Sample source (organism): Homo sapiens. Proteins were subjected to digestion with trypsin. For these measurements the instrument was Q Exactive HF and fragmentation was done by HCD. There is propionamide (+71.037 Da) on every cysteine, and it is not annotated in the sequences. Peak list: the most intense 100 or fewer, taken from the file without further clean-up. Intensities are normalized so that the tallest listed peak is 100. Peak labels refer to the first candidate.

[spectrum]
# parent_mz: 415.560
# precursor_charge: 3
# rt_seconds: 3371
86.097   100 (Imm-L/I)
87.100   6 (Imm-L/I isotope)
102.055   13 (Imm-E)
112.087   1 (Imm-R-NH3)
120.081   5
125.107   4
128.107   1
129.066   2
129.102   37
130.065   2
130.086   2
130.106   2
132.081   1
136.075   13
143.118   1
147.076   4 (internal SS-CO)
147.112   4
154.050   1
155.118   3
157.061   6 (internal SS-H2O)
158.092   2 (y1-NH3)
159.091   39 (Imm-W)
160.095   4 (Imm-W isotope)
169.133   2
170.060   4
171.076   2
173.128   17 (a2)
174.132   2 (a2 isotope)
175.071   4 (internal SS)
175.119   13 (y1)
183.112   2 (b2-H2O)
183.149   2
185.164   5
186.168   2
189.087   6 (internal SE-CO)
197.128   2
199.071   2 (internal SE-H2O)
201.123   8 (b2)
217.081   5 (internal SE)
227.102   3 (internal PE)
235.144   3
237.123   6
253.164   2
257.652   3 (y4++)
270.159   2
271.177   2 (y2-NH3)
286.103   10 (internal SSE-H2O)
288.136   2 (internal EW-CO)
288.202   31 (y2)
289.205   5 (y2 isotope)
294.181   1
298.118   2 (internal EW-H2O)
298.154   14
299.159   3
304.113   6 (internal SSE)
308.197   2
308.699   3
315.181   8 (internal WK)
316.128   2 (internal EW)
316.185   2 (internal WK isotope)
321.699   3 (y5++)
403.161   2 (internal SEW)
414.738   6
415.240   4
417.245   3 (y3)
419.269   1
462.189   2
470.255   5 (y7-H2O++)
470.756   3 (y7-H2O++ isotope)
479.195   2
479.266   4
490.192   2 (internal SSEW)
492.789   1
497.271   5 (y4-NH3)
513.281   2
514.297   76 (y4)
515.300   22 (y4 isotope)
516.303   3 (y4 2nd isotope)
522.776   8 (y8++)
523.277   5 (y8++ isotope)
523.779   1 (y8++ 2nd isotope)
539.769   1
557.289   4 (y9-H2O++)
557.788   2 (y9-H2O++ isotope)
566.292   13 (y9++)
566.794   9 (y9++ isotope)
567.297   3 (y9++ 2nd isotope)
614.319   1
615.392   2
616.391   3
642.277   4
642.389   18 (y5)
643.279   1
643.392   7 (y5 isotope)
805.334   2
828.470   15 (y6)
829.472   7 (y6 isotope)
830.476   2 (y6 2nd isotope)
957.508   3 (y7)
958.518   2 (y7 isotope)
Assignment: LSSEWKPEIR
Assignment confidence: almost certain
Modifications: none
Formula: C56H89N15O17
Monoisotopic mass: 1243.6561 Da
Share of listed intensity explained: 75%
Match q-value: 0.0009
Precursor neutral mass: 1243.658 Da
Termini: one end was not made by the enzyme
Stretches of unproven order: none